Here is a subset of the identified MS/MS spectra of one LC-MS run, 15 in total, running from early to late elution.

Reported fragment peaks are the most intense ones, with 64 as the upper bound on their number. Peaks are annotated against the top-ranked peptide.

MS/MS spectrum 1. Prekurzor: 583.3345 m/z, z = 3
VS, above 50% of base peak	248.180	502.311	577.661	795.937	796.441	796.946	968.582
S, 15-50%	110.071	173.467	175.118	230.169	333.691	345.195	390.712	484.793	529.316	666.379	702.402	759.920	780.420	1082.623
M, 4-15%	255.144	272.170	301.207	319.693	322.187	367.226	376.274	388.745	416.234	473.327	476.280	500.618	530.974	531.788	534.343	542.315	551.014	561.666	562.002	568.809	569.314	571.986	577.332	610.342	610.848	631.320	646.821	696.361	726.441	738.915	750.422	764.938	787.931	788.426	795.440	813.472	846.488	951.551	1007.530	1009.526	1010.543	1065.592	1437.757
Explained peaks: 110.07 (imm. H); 175.12 (y1); 230.17 (whole tag); 255.14 (y2-NH3); 272.17 (y2); 322.19 (int. ALH); 333.69 (b4^2); 345.20 (b1); 390.71 (b5^2); 416.23 (b2); 476.28 (y6-NH3^2); 484.79 (y6^2); 529.32 (b3); 577.33 (precursor-H2O^3); 577.66 (precursor-NH3^3); 610.34 (y8^2); 610.85 (y8^2 13C); 666.38 (b4); 702.40 (y10^2); 726.44 (y4-NH3); 738.92 (b9^2); 780.42 (b5); 951.55 (y6-NH3); 968.58 (y6); 1065.59 (y7-NH3); 1082.62 (y7)
Candidates: {"[TMT6plex]-DALHNPQNK[TMT6plex]PR": "99%"}
Calculated monoisotopic mass: 1746.9895 Da | Measured neutral mass: 1746.982 Da

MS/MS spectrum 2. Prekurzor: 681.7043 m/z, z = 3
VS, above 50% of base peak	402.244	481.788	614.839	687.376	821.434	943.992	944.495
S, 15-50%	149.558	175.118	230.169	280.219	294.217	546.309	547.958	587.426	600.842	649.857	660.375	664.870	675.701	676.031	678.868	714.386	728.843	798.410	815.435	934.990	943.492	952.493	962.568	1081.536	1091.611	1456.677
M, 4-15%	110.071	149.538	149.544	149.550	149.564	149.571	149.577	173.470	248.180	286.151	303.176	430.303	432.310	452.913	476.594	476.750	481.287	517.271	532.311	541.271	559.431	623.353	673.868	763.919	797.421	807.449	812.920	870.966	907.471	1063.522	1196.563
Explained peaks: 110.07 (imm. H); 175.12 (y1); 230.17 (whole tag); 286.15 (y2-NH3); 294.22 (b1^2); 303.18 (y2); 402.24 (y3); 476.75 (y8^2); 481.79 (b4^2); 517.27 (y4); 541.27 (y9^2); 546.31 (b5^2); 559.43 (a1); 587.43 (b1); 614.84 (b6^2); 675.70 (precursor-H2O^3); 676.03 (precursor-NH3^3); 678.87 (b7^2); 687.38 (y6); 714.39 (b8^2); 728.84 (y12^2); 763.92 (b9^2); 797.42 (y7-H2O); 798.41 (y7-NH3); 812.92 (b10-NH3^2); 815.44 (y7); 821.43 (b10^2); 870.97 (b11^2); 934.99 (b12^2); 952.49 (y8); 962.57 (b4); 1063.52 (y9-H2O); 1081.54 (y9); 1091.61 (b5); 1196.56 (y10); 1456.68 (y12)
Candidates: {"[TMT6plex]-K[TMT6plex]PYDEHQAVDVQR": "99%"}
Calculated monoisotopic mass: 2042.0951 Da | Measured neutral mass: 2042.091 Da

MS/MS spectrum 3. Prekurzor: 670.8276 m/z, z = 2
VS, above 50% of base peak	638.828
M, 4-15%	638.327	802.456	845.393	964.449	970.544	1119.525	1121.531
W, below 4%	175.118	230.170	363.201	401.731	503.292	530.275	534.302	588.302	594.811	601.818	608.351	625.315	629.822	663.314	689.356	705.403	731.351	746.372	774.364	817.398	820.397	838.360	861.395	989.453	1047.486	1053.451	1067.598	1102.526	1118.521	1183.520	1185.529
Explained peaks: 175.12 (y1); 230.17 (whole tag); 503.29 (y4); 588.30 (b4-CH4SO); 638.83 (precursor-CH4SO^2); 689.36 (y6); 774.36 (b6-CH4SO); 820.40 (y7); 838.36 (b6); 861.40 (b7-CH4SO); 964.45 (y9); 989.45 (b8-CH4SO); 1053.45 (b8)
Candidates: {"[TMT6plex]-M[Oxidation]GSMGESQIR": "90%"}
Calculated monoisotopic mass: 1339.6427 Da | Measured neutral mass: 1339.641 Da

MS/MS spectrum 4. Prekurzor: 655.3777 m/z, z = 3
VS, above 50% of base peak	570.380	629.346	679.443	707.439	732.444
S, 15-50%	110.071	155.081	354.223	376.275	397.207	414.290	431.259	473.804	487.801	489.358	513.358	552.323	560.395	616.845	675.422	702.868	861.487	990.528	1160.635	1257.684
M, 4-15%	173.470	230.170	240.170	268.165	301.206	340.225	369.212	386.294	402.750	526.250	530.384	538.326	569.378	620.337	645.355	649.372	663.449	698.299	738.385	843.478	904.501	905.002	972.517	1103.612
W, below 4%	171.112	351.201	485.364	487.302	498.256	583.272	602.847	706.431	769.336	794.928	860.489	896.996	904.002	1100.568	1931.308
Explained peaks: 110.07 (imm. H); 155.08 (int. PG); 171.11 (int. GL); 230.17 (whole tag); 268.17 (int. PGL); 301.21 (b1); 354.22 (b5^2); 376.28 (y1); 386.29 (a2); 397.21 (int. PGLE); 402.75 (b6^2); 414.29 (b2); 431.26 (b7^2); 485.36 (a3); 487.80 (b8^2); 489.36 (y2); 513.36 (b3); 526.25 (int. PGLEE); 552.32 (b9^2); 560.40 (y3); 570.38 (b4); 583.27 (int. PGLEEG); 616.85 (b10^2); 620.34 (y10-H2O^2); 629.35 (y10^2); 645.36 (b11^2); 649.37 (precursor-H2O^3); 675.42 (y4); 679.44 (a5); 702.87 (b12^2); 707.44 (b5); 732.44 (y5); 738.39 (b13^2); 794.93 (b14^2); 843.48 (y6-H2O); 861.49 (y6); 972.52 (y7-H2O); 990.53 (y7); 1103.61 (y8); 1160.64 (y9); 1257.68 (y10)
Candidates: {"[TMT6plex]-ALVGHPGLEEGDALK[TMT6plex]": "99%"}
Calculated monoisotopic mass: 1963.1144 Da | Measured neutral mass: 1963.111 Da

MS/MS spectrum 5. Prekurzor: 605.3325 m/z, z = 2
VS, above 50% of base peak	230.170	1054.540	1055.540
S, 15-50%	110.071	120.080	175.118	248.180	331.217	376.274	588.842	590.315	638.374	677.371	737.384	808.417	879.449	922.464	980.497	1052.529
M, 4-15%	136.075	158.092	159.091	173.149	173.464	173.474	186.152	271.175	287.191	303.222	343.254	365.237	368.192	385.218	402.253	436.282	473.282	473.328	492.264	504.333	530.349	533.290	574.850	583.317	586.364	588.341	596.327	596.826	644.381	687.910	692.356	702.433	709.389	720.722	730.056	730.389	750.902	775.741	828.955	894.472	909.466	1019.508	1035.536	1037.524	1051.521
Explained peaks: 120.08 (imm. F); 158.09 (y1-NH3); 175.12 (y1); 230.17 (whole tag); 271.18 (y2-NH3); 303.22 (a1); 331.22 (b1); 385.22 (y3-NH3); 402.25 (b2); 473.28 (y4); 533.29 (b3); 590.32 (b4); 596.33 (precursor-H2O^2); 596.83 (precursor-H2O^2 13C); 677.37 (y6); 709.39 (a5); 737.38 (b5); 808.42 (b6); 879.45 (y8); 894.47 (a7); 922.46 (b7); 1035.54 (b8)
Candidates: {"[TMT6plex]-TAMGFANLR": "99%"}
Calculated monoisotopic mass: 1208.6539 Da | Measured neutral mass: 1208.650 Da

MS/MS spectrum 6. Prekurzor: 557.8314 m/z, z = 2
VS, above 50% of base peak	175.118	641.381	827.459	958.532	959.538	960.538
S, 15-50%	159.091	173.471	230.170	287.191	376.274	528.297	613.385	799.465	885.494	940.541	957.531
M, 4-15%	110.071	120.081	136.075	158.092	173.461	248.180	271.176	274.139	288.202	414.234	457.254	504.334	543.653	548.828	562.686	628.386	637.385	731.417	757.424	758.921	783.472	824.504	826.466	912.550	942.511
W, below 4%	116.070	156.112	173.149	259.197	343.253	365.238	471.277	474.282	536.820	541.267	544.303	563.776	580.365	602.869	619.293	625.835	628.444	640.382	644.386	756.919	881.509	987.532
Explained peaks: 158.09 (y1-NH3); 159.09 (imm. W); 175.12 (y1); 230.17 (whole tag); 259.20 (a1); 271.18 (y2-NH3); 287.19 (b1); 288.20 (y2); 457.25 (y3-NH3); 471.28 (b3); 474.28 (y3); 528.30 (b4); 548.83 (precursor-H2O^2); 613.39 (a5); 641.38 (b5); 644.39 (y5); 731.42 (y6); 799.47 (a6); 827.46 (b6); 912.55 (a7); 940.54 (b7)
Candidates: {"[TMT6plex]-GPSGIWIR": "99%"}
Calculated monoisotopic mass: 1113.6498 Da | Measured neutral mass: 1113.648 Da

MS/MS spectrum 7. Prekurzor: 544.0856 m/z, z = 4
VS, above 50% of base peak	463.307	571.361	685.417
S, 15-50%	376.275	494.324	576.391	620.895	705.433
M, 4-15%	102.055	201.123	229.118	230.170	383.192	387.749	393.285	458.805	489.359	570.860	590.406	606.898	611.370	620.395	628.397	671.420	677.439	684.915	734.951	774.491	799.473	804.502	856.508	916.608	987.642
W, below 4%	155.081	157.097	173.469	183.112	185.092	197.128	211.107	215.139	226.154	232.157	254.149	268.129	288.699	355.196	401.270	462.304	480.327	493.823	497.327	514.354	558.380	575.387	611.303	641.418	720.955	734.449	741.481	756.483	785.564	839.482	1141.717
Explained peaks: 102.06 (imm. E); 155.08 (int. PG); 157.10 (int. GV); 183.11 (int. IS-H2O); 201.12 (int. IS); 211.11 (int. VE-H2O); 229.12 (int. VE); 230.17 (whole tag); 232.16 (y2^2); 254.15 (int. PGV); 288.70 (y3^2); 376.28 (y1); 383.19 (int. PGVE); 393.29 (b3^2); 458.81 (b4^2); 463.31 (y2); 494.32 (b5^2); 558.38 (y3-H2O); 571.36 (b7^2); 576.39 (y3); 611.30 (int. PGVEVE); 620.90 (b8^2); 685.42 (b9^2); 705.43 (y4); 734.95 (b10^2); 785.56 (b3); 799.47 (b11^2); 804.50 (y5); 916.61 (b4); 987.64 (b5); 1141.72 (b7)
Candidates: {"[TMT6plex]-K[TMT6plex]VVMAPGVEVEISK[TMT6plex]": "99%"}
Calculated monoisotopic mass: 2172.3160 Da | Measured neutral mass: 2172.313 Da

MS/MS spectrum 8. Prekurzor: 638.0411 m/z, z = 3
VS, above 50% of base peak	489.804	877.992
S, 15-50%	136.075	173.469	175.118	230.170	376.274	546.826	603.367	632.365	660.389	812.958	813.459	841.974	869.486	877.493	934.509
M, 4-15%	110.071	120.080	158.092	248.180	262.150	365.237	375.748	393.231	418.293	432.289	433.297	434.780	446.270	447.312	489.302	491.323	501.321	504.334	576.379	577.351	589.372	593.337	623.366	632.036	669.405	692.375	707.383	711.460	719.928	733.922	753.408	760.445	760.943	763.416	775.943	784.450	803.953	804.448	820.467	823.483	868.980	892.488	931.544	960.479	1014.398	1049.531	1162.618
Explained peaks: 120.08 (imm. F); 136.08 (imm. Y); 158.09 (y1-NH3); 175.12 (y1); 230.17 (whole tag); 365.24 (a1); 375.75 (b2^2); 393.23 (b1); 432.29 (b3^2); 446.27 (y4); 489.80 (b4^2); 546.83 (b5^2); 593.34 (y5); 603.37 (b6^2); 632.04 (precursor-H2O^3); 632.37 (precursor-NH3^3); 660.39 (b7^2); 707.38 (y6); 733.92 (b8^2); 760.45 (y11^2); 760.94 (y11^2 13C); 784.45 (b9^2); 803.95 (b10-H2O^2); 804.45 (b10-NH3^2); 812.96 (b10^2); 813.46 (b10^2 13C); 820.47 (y7); 934.51 (y8); 1049.53 (y9); 1162.62 (y10)
Candidates: {"[TMT6plex]-YK[TMT6plex]LDNLNFTGLR": "99%"}
Calculated monoisotopic mass: 1911.0984 Da | Measured neutral mass: 1911.101 Da

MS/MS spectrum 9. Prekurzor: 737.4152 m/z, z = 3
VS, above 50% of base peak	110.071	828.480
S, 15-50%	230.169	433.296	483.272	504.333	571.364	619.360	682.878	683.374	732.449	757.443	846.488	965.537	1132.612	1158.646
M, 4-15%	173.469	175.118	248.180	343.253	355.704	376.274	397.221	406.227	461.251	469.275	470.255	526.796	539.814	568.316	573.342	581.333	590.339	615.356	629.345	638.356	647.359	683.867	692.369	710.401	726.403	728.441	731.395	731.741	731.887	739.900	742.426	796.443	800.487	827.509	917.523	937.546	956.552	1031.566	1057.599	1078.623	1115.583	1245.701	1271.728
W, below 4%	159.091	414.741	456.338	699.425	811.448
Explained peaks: 110.07 (imm. H); 159.09 (imm. W); 230.17 (whole tag); 343.25 (b1); 376.27 (y1); 414.74 (y6-H2O^2); 433.30 (y2); 456.34 (b2); 483.27 (b6^2); 504.33 (y3); 539.81 (b7^2); 571.36 (b3); 581.33 (b8-H2O^2); 590.34 (b8^2); 619.36 (y4); 638.36 (b9-H2O^2); 647.36 (b9^2); 682.88 (b10^2); 683.37 (y11-NH3^2); 731.74 (precursor-NH3^3); 732.45 (y5); 739.90 (b11^2); 757.44 (b4); 796.44 (b12^2); 800.49 (a5); 828.48 (b5); 846.49 (y6); 917.52 (y7); 937.55 (a6); 965.54 (b6); 1031.57 (y8); 1078.62 (b7); 1115.58 (y9-NH3); 1132.61 (y9); 1245.70 (y10)
Candidates: {"[TMT6plex]-IIDWAHITNANIDAGK[TMT6plex]": "99%"}
Calculated monoisotopic mass: 2209.2261 Da | Measured neutral mass: 2209.224 Da

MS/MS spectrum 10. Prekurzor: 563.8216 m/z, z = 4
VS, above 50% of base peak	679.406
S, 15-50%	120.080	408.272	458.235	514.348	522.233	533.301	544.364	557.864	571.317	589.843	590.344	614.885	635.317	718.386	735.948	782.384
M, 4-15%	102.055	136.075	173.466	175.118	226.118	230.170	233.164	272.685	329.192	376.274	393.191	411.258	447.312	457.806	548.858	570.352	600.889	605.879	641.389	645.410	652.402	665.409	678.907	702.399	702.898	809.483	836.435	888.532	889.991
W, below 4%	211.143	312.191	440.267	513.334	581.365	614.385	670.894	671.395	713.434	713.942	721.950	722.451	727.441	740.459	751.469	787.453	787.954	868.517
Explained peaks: 102.06 (imm. E); 120.08 (imm. F); 175.12 (y1); 230.17 (whole tag); 329.19 (y3-CH4SO); 393.19 (y3); 408.27 (b3^2); 457.81 (b4^2); 458.24 (y4-CH4SO); 514.35 (b5^2); 522.23 (y4); 548.86 (b6-H2O^2); 557.86 (b6^2); 571.32 (y5-CH4SO); 605.88 (b7-H2O^2); 614.89 (b7^2); 635.32 (y5); 670.89 (b8-NH3^2); 671.40 (b8-NH3^2 13C); 679.41 (b8^2); 718.39 (y6-CH4SO); 727.44 (b9-NH3^2); 735.95 (b9^2); 782.38 (y6); 809.48 (b10^2)
Candidates: {"[TMT6plex]-K[TMT6plex]LDVISNELFIEAM[Oxidation]R": "99%"}
Calculated monoisotopic mass: 2251.2652 Da | Measured neutral mass: 2251.257 Da

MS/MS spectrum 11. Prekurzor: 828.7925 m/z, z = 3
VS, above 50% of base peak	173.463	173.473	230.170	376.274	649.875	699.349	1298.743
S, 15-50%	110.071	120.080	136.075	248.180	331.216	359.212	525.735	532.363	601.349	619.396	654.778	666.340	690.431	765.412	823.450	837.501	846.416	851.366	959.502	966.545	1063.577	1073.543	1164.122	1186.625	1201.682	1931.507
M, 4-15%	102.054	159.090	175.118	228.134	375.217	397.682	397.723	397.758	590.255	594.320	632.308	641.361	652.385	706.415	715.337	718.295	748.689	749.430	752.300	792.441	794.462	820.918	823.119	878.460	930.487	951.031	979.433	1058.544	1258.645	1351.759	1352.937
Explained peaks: 102.05 (imm. E); 120.08 (imm. F); 175.12 (y1); 230.17 (whole tag); 331.22 (a1); 359.21 (b1); 375.22 (y4^2); 601.35 (y8^2); 641.36 (y9-NH3^2); 649.88 (y9^2); 699.35 (b4); 706.42 (y10^2); 715.34 (int. PQDFLN); 749.43 (y4); 823.12 (precursor-NH3^3); 823.45 (precursor-NH3^3 13C); 846.42 (b5); 878.46 (y5); 951.03 (y14^2); 959.50 (b6); 1063.58 (y16^2); 1073.54 (b7); 1186.63 (b8); 1201.68 (y8); 1298.74 (y9)
Candidates: {"[TMT6plex]-EPQDFLNLPPLLEGC[Carbamidomethyl]K[TMT6plex]R": "99%"}
Calculated monoisotopic mass: 2483.3612 Da | Measured neutral mass: 2483.356 Da

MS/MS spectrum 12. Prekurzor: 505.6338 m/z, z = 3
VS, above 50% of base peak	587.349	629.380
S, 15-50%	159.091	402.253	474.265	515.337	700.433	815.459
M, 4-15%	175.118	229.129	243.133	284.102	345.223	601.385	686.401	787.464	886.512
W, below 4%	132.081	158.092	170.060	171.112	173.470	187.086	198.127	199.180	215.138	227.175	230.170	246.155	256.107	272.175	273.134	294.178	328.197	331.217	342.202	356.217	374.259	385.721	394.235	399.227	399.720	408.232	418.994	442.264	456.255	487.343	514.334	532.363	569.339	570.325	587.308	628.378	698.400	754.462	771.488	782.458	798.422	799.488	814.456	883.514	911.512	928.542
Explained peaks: 158.09 (y1-NH3); 159.09 (imm. W); 171.11 (int. VA); 175.12 (y1); 199.18 (int. IL-CO); 215.14 (int. LE-CO); 227.18 (int. IL); 229.13 (y2-NH3); 230.17 (whole tag); 243.13 (int. LE); 246.16 (y2); 294.18 (y5^2); 328.20 (y3-NH3); 331.22 (b1); 342.20 (int. LEV); 345.22 (y3); 356.22 (int. ILE); 374.26 (a2); 402.25 (b2); 456.26 (y4-H2O); 474.27 (y4); 487.34 (a3); 515.34 (b3); 569.34 (y5-H2O); 570.33 (y5-NH3); 587.35 (y5); 601.39 (a4); 629.38 (b4); 700.43 (y6); 787.46 (a5); 815.46 (b5); 886.51 (y7); 911.51 (b6-NH3); 928.54 (b6)
Candidates: {"[TMT6plex]-TAINWILEVAR": "99%"}
Calculated monoisotopic mass: 1513.8820 Da | Measured neutral mass: 1513.880 Da

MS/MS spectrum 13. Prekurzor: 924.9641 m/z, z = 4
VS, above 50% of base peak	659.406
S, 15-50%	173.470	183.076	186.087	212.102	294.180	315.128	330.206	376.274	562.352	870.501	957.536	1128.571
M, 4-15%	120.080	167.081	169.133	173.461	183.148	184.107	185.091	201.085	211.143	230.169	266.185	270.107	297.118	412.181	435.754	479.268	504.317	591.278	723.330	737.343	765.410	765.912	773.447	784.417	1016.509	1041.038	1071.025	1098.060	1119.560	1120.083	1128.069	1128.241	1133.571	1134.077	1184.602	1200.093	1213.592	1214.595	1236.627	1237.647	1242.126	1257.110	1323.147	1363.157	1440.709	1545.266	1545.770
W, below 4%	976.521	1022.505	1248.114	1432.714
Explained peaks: 120.08 (imm. F); 167.08 (int. SP-H2O); 183.08 (b2-H2O); 183.15 (int. PI-CO); 184.11 (int. NP-CO); 185.09 (int. SP); 186.09 (int. AN); 201.09 (b2); 211.14 (int. PI); 212.10 (int. NP); 230.17 (whole tag); 294.18 (int. PPV); 297.12 (b3-H2O); 315.13 (b3); 330.21 (y3^2); 376.27 (y1); 412.18 (b4); 435.75 (y5^2); 479.27 (y6^2); 504.32 (int. PPVPI); 562.35 (y2); 591.28 (b6-NH3); 659.41 (y3); 723.33 (int. PISFYD); 773.45 (y4); 870.50 (y5); 957.54 (y6); 1071.03 (y16^2); 1128.24 (y27^3); 1128.57 (y27^3 13C); 1133.57 (b20^2); 1134.08 (b20^2 13C); 1323.15 (y20^2); 1545.27 (y24^2); 1545.77 (y24^2 13C)
Candidates: {"[Acetyl]-SANPPVPISFYDIIMRPPVEENAC[Carbamidomethyl]SPNPWK[TMT6plex]": "90%"}
Calculated monoisotopic mass: 3695.8319 Da | Measured neutral mass: 3695.827 Da

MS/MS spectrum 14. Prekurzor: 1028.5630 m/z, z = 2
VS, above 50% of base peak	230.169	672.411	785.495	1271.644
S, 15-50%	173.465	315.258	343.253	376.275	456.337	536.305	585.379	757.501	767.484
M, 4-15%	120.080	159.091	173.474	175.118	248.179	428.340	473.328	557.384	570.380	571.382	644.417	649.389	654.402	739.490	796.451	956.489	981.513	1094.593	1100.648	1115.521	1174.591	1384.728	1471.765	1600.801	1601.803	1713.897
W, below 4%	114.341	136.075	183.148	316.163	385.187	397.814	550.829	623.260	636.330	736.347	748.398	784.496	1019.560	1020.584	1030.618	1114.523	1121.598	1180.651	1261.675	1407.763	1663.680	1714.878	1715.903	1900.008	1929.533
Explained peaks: 120.08 (imm. F); 230.17 (whole tag); 315.26 (a1); 316.16 (int. PFA); 343.25 (b1); 376.28 (y1); 428.34 (a2); 456.34 (b2); 536.31 (y2); 557.38 (a3); 585.38 (b3); 623.26 (int. PFAC[Carbamidomethyl]F); 636.33 (y8^2); 644.42 (a4); 649.39 (y3); 654.40 (b4-H2O); 672.41 (b4); 736.35 (int. PFAC[Carbamidomethyl]FI); 757.50 (a5); 767.48 (b5-H2O); 785.50 (b5); 796.45 (y4); 956.49 (y5); 1019.56 (precursor-H2O^2); 1100.65 (b8); 1174.59 (y7); 1271.64 (y8); 1384.73 (y9); 1407.76 (b10); 1471.77 (y10); 1600.80 (y11); 1601.80 (y11 13C); 1713.90 (y12)
Candidates: {"[TMT6plex]-LLESIPFAC[Carbamidomethyl]FIC[Carbamidomethyl]K[TMT6plex]": "90%"}
Calculated monoisotopic mass: 2055.1303 Da | Measured neutral mass: 2055.111 Da

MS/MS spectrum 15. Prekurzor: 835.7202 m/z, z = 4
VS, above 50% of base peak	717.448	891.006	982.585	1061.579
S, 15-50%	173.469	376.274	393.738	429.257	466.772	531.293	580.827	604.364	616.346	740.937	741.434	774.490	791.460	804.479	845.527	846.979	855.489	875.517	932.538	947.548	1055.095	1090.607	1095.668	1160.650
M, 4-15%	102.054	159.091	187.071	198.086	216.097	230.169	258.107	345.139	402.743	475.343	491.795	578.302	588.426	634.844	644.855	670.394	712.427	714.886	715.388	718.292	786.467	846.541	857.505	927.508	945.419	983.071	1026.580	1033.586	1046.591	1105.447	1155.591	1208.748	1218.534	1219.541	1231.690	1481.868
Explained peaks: 102.05 (imm. E); 187.07 (int. GE); 198.09 (int. SQ-H2O); 216.10 (int. SQ); 230.17 (whole tag); 258.11 (int. AGE); 345.14 (int. SAGE); 376.27 (y1); 475.34 (y2); 491.80 (y7^2); 588.43 (y3); 604.36 (b3); 712.43 (y11^2); 717.45 (b4); 740.94 (y12^2); 741.43 (y12^2 13C); 774.49 (y5); 786.47 (b5-H2O); 791.46 (y13^2); 804.48 (b5); 845.53 (y6); 846.98 (y14-NH3^2); 855.49 (y14^2); 857.51 (b6-H2O); 875.52 (b6); 891.01 (y15^2); 932.54 (b7); 947.55 (y16^2); 982.59 (y7); 983.07 (y17^2); 1026.58 (y18^2); 1033.59 (a8); 1055.10 (y19^2); 1061.58 (b8); 1090.61 (y20^2); 1095.67 (y8); 1160.65 (b9); 1208.75 (y9); 1231.69 (b10)
Candidates: {"[TMT6plex]-FNLLSAGEVAGSALAQTGSQLIHAGELVK[TMT6plex]": "99%"}
Calculated monoisotopic mass: 3338.8604 Da | Measured neutral mass: 3338.852 Da

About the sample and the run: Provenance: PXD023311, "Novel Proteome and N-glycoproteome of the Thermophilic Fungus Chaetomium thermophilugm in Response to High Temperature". The biological source of the sample is Thermochaetoides thermophila. Recorded for this sample: strain: CGMCC 3.17990; material: mycelium; medium: CCM medium; time: 3 days growth; temperature: 30, 50 and 55 °C mixed in one TMT set; fraction: 12. The digest was prepared with trypsin. MS/MS on Q Exactive Plus, fragmentation by HCD.